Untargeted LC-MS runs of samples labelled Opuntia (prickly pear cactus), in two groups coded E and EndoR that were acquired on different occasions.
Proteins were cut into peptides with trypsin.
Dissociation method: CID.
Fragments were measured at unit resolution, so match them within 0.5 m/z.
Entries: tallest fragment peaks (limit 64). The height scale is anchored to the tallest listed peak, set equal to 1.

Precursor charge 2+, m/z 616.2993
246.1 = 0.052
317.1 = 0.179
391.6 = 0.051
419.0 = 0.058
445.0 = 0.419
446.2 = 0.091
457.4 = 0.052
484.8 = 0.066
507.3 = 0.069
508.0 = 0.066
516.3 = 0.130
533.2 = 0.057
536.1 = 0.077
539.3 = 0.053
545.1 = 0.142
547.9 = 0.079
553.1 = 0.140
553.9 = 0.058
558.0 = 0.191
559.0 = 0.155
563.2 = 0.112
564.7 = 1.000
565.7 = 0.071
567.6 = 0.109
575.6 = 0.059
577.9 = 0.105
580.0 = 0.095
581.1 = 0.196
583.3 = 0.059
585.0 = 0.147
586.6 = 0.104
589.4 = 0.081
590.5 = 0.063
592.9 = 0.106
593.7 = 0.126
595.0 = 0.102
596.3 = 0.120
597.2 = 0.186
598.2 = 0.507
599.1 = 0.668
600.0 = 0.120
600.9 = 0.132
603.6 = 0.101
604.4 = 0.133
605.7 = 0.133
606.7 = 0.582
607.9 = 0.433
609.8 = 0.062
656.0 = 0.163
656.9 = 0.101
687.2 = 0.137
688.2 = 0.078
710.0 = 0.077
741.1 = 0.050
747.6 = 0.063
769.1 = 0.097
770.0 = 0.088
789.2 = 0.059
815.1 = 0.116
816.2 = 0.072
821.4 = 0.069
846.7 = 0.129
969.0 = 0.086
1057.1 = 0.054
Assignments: 246.1 (y2 +AR); 317.1 (y3 +A); 445.0 (y4 +Q); 558.0 (y5 +I); 687.2 (y6 +E); 815.1 (y7 +Q); 516.3 (y9 2+ +SE); 545.1 (b5); 1057.1 (b10); 656.0 (b6-H2O); 769.1 (b7-H2O); 446.2 (y4 13C); 688.2 (y6 13C); 816.2 (y7 13C)
Ranking:
1) EASEQEIQAAR: secure
Chemical formula: C49H82N16O21
Calculated mass: 1230.5840 Da
Mass error: +0.0 ppm